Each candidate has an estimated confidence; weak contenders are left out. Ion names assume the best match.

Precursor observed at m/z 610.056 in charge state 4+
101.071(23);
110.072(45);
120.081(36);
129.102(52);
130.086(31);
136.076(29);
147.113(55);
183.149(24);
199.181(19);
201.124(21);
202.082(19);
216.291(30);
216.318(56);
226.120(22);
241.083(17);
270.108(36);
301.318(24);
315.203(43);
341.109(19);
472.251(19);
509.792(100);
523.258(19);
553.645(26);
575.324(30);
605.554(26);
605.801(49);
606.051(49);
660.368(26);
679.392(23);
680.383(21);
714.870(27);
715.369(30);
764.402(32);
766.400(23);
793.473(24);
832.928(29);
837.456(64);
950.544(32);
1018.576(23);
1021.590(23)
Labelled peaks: y(1) +K (147.113); y(5) (523.258); y(12)^2+ (714.870); y(13)^2+ +V (764.402); y(14)^2+ +H (832.928); y(1)-18 (129.102); y(1)-17 (130.086); b(2)-17 (241.083); a(1) (101.071); p-18^4+ (605.554); p-17^4+ (605.801); immonium H (110.072); immonium F (120.081); p-17^4+ M+1 (606.051); y(12)^2+ M+1 (715.369)
Likeliest peptide: QETTNQAHVLFDRFVQATTCK - good, 90%
Chemical formula: C105H165N31O34S
Theoretical neutral mass: 2436.1856 Da
Share of listed intensity explained: 40%
Bond coverage: 5 of 20
Stretches of unproven order: Q1-A7, L10-Q16, A17-C20

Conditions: This sample is of Mus musculus origin. Sample details: strain: C57BL/10J; extract: SDS lysate, MED FASP LysC and trypsin digest. Peptides were generated by digestion with trypsin. Fragmentation: HCD; instrument: Q Exactive HF.